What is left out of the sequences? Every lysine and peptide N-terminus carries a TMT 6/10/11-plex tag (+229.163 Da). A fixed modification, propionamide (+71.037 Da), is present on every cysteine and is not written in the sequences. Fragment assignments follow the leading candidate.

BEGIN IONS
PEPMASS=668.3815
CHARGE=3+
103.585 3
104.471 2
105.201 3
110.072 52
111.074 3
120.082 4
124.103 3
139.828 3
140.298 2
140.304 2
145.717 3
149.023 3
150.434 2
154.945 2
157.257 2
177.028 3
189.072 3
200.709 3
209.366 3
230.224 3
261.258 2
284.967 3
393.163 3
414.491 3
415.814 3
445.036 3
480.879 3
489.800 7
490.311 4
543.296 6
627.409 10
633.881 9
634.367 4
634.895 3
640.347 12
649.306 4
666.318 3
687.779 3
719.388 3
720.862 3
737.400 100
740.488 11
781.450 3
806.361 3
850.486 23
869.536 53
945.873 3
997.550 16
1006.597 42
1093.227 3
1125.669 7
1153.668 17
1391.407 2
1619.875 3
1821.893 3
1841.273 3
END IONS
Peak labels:
110.07	H immonium
111.07	H immonium isotope
120.08	F immonium
543.30	y5
627.41	b5
633.88	b10 2+
640.35	y6
719.39	y7-H2O
737.40	y7
740.49	b6
850.49	y8
869.54	b7
997.55	y9
1006.60	b8
1125.67	a9
1153.67	b9
Potential peptides:
  GGLGLLEHFLPPPPSSR, 99%
Modified residues: only the fixed ones | Chemical formula: C90[13C]4H148N23[15N]O24 | Error: +1.2 ppm | Explained intensity: 76% | Protein match: Potassium/sodium hyperpolarization-activated cyclic nucleotide-gated channel 4 (Hcn4, O70507) | Protein positions: 951-967 | Neutral mass: 2002.123 Da | Residues the ladder does not order: G1-L5, P13-R17

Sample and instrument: The sample was prepared from Mus musculus. Experimental condition: material: brain myelin; mixed conditions: wild type and FA2H knockout at 6, 13 and 17 months. Protein cleavage by trypsin. The instrument in this experiment was LTQ Orbitrap Velos. Peaks come from MaxQuant's processed lists, in which most multiply charged fragments are given as 1+.